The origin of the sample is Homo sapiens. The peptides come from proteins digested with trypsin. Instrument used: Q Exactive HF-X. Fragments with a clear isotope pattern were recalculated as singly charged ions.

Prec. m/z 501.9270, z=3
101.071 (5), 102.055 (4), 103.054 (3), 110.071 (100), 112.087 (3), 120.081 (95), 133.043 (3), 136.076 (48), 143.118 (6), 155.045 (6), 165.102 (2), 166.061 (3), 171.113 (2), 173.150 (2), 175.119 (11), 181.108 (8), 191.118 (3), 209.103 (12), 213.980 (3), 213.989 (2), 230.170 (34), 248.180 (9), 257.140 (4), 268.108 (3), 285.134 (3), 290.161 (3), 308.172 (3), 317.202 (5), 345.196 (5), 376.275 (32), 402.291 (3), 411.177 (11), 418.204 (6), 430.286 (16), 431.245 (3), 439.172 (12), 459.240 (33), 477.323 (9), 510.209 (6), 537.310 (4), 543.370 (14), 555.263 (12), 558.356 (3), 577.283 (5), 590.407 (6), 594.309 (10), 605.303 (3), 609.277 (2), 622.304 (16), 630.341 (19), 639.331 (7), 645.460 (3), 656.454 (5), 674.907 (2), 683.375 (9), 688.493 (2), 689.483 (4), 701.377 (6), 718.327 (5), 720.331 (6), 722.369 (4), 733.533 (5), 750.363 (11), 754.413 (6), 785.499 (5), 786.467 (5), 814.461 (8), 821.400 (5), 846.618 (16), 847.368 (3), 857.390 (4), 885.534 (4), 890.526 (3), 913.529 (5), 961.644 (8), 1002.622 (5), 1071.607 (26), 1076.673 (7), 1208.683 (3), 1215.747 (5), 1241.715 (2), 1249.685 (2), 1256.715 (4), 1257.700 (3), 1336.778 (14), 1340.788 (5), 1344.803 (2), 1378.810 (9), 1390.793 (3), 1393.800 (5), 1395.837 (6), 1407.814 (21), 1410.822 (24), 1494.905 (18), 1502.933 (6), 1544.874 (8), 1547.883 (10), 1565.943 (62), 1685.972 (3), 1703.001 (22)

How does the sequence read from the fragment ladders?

With a charge of 3+, the precursor at m/z 501.9270 amounts to 1502.759 Da as a neutral molecule.

y ladder from the C-terminus, baseline water + proton = 19.018:
y1 376.275: +357.257 = K(+229.16)
y3 683.375: +307.100 = a gap consistent with C(+57.02) + F
y4 754.413: +71.038 = A
From the final y ion to the full peptide (MH+): 749.35 = residues not identified by this step

Take a proton (1.007) as the start and read the b series from the N-terminus:
b1 345.196: +344.189 = D with the terminal +229.16
b2 459.240: +114.044 = N
b3 622.304: +163.064 = Y
b4 750.363: +128.059 = Q
b5 821.400: +71.037 = A
Last b -> MH+ - H2O (whole peptide): 664.36 = residues not identified by this step

Result: [TMT6plex]-DNYQA{307.100}K[TMT6plex], incomplete where a mass is shown.

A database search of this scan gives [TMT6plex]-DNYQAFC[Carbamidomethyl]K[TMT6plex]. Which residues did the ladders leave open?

307.100 = FC[Carbamidomethyl] (calculated 307.099)
Total: 1502.759 Da calculated, 1502.759 Da from the precursor.

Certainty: 99%
Assignments: {"376.275": "y1", "683.375": "y3", "754.413": "y4", "345.196": "b1", "459.240": "b2", "622.304": "b3", "750.363": "b4", "821.400": "b5", "317.202": "a1", "431.245": "a2", "594.309": "a3", "722.369": "a4", "101.071": "immonium Q", "120.081": "immonium F", "133.043": "immonium C(cam)", "136.076": "immonium Y", "230.170": "tag ion"}